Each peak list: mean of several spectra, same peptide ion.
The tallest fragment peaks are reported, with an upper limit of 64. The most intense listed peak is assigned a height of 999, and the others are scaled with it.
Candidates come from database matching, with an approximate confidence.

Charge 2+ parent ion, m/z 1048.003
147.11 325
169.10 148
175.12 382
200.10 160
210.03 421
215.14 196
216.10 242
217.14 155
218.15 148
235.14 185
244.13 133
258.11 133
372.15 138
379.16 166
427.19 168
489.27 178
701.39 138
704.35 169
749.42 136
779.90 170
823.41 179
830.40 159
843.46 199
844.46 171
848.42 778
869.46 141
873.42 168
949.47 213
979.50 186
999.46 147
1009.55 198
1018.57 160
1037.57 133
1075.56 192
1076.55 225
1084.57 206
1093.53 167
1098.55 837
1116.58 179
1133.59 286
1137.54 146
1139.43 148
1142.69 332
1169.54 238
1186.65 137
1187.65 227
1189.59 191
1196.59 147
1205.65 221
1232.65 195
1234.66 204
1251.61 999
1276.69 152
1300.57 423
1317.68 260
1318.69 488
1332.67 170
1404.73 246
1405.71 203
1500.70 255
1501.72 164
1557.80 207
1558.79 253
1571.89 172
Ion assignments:
m/z 147.11: y1
m/z 216.10: b2
m/z 218.15: y2
m/z 379.16: b3
m/z 779.90: y13++
m/z 823.41: y14++
m/z 1018.57: y9
m/z 1332.67: y11
m/z 1558.79: y13
Rank 1: NTYASPEQWQ(+0.98)EKAETLAK
Conf.: leaning, 80%
Runners-up: NTYASPEQ(+0.98)WQEKAETLAK (doubtful, 10%)

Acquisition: Sample species: Escherichia coli. Method used for fragmentation: HCD.